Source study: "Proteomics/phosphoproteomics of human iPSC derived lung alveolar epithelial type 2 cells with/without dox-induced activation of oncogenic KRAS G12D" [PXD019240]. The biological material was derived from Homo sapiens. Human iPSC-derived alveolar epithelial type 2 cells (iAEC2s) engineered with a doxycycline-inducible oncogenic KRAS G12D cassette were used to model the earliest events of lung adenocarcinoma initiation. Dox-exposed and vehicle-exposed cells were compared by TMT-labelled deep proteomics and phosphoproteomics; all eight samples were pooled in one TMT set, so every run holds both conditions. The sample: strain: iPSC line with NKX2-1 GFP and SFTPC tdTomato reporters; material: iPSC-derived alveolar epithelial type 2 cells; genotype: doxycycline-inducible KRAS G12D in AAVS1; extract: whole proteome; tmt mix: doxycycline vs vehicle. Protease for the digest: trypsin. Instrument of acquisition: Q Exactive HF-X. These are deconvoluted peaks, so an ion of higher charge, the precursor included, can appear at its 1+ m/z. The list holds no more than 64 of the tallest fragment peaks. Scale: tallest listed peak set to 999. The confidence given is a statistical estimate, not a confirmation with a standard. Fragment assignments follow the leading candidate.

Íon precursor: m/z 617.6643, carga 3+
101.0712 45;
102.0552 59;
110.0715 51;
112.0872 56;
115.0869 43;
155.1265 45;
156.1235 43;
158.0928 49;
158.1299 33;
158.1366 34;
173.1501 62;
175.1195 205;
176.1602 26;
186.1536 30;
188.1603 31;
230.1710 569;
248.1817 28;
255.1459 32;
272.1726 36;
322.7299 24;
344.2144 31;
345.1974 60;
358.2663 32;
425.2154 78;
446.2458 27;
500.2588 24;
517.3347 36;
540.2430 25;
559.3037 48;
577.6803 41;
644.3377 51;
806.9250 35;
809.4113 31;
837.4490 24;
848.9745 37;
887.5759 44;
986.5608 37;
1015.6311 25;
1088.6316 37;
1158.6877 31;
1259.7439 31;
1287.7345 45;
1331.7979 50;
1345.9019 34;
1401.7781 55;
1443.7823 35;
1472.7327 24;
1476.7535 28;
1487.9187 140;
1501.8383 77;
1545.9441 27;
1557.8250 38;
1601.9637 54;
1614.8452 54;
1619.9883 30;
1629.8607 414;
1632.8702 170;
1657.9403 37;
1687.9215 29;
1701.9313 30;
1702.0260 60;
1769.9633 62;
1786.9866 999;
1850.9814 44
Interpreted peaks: y1 +R at 175.1195, b1 +[TMT6plex]-N at 344.2144, b4 +SGA at 559.3037, b7 +LEK[TMT6plex] at 1158.6877, b8 +E at 1287.7345, b9 +N at 1401.7781, y1-17 at 158.0928, y4-64 at 500.2588, y6-64 at 986.5608, y11-64 at 1443.7823, a8 at 1259.7439, precursor at 1850.9814, imm(Q) at 101.0712, imm(E) at 102.0552, imm(R-17) at 112.0872, intact tag at 230.1710
Leading candidate: [TMT6plex]-NSGALEK[TMT6plex]ENQM[Oxidation]R
Probability correct: 90%
Runners-up: none
PTMs: a TMT 6/10/11-plex tag on the N-terminus, a TMT 6/10/11-plex tag on K7 and oxidation on M11
Elemental formula: C70[13C]8H133N21[15N]2O26S
Calculated monoisotopic mass: 1849.9722 Da
Explained intensity: 28%
Source protein: Heme oxygenase 2 (HMOX2, P30519)
Species: Homo sapiens
Residues whose order the peaks leave open: S2-A4, L5-K7, Q10-M11